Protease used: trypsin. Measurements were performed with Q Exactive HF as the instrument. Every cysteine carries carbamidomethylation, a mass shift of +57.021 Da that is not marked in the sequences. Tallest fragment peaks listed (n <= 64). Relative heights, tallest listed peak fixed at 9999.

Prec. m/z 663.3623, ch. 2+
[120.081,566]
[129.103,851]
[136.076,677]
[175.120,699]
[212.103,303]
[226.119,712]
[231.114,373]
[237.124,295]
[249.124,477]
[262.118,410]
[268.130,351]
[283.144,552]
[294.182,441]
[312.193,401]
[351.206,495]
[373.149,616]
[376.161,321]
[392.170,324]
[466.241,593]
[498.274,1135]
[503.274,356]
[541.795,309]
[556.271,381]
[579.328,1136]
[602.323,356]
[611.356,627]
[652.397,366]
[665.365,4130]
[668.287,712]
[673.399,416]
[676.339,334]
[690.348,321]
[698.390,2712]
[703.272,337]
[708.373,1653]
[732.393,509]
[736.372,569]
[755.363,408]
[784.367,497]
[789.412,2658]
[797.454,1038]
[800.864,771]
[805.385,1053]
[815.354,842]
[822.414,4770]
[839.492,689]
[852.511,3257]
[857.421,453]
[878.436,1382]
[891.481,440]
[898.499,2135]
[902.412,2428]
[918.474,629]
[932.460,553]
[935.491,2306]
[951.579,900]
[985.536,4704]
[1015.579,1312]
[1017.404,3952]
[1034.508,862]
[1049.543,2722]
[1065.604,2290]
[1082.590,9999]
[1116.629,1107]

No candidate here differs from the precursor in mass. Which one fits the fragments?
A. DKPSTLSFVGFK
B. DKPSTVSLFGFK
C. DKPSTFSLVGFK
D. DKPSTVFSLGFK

Answer: B, DKPSTVSLFGFK. Ion types: b and y; matched: 7 for A, 10 for B, 8 for C and 8 for D.

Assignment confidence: 99%
What each peak is:
- 1082.590: y10
- 985.536: y9
- 698.390: y6
- 898.499: y8
- 498.274: y4
- 797.454: y7
- 129.103: y1-H2O
- 226.119: b2-H2O
- 611.356: y5
- 120.081: imm F
- 351.206: y3
- 294.182: y2
- 541.795: y10++
Likely co-fragmented peptide: EFNLNELYQR [z=2] - y1 175.120, y3 466.241, y4 579.328, y5 708.373, y6 822.414, y7 935.491, y8 1049.543